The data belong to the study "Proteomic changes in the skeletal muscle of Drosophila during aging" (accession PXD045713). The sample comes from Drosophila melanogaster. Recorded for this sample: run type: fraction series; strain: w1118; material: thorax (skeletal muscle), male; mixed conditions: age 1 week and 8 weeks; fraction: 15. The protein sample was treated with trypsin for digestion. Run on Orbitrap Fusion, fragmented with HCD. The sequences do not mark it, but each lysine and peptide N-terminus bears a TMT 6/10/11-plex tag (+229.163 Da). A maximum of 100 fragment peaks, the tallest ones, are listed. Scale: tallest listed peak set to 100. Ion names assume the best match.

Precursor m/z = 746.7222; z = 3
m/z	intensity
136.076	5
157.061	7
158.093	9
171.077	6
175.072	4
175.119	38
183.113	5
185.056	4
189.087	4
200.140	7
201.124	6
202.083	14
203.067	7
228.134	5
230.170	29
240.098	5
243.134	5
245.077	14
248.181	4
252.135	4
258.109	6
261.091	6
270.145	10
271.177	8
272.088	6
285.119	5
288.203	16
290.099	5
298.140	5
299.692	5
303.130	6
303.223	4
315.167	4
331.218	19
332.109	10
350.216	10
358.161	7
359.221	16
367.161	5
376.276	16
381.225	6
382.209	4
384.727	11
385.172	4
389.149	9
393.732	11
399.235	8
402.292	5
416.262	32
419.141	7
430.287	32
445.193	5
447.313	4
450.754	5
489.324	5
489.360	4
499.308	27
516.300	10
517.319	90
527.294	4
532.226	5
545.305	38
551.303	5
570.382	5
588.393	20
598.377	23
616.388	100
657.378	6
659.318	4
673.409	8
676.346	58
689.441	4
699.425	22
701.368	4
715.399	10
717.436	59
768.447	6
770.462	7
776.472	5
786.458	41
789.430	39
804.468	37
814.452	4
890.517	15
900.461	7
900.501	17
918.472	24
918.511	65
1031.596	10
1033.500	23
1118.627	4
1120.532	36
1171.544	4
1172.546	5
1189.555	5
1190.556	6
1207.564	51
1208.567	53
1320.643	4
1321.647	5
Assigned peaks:
y1: 175.119
y2: 288.203
y3: 416.262
y4: 545.305
y5: 676.346
y6: 789.430
y7: 918.472
y8: 1033.500
y9: 1120.532
y10: 1207.564
y11: 1320.643
b1: 331.218
b2: 430.287
b3: 517.319
b4: 616.388
b5: 717.436
b6: 804.468
b7: 918.511
b8: 1031.596
b9: 1118.627
y1-NH3: 158.093
y2-NH3: 271.177
y3-NH3: 399.235
y4-H2O: 527.294
y5-NH3: 659.318
y7-H2O: 900.461
y10-H2O: 1189.555
b3-H2O: 499.308
b4-H2O: 598.377
b5-H2O: 699.425
b6-H2O: 786.458
b7-H2O: 900.501
a1: 303.223
a2: 402.292
a3: 489.324
a4: 588.393
a5: 689.441
a6: 776.472
a7: 890.517
int(SS-H2O): 157.061
int(TS-H2O): 171.077
int(SS): 175.072
int(VT-H2O): 183.113
int(SD-H2O): 185.056
int(TS): 189.087
int(NL-CO): 200.140
int(VT): 201.124
int(SN): 202.083
int(SD): 203.067
int(NL): 228.134
int(EQ-H2O): 240.098
int(EL): 243.134
int(DE): 245.077
int(EQ): 258.109
int(ME): 261.091
int(SSD-H2O): 272.088
int(TSN-H2O): 285.119
int(SSD): 290.099
int(TSN): 303.130
int(SNL): 315.167
int(SDE): 332.109
int(DEL): 358.161
int(MEQ): 389.149
int(SSDE): 419.141
int(SDEL): 445.193
cleaved tag: 230.170
y10-H2O iso1: 1190.556
y10 iso1: 1208.567
y11 iso1: 1321.647
Suggested sequence: TVSVTSNLSSDELMEQLR
Estimated probability: 99%
Modifications: only the fixed ones; Theoretical neutral mass: 2237.1412 Da; Matched intensity: 86%; Bond coverage: 17 of 17; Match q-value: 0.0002; Organism: Drosophila melanogaster; Measured neutral mass: 2237.145 Da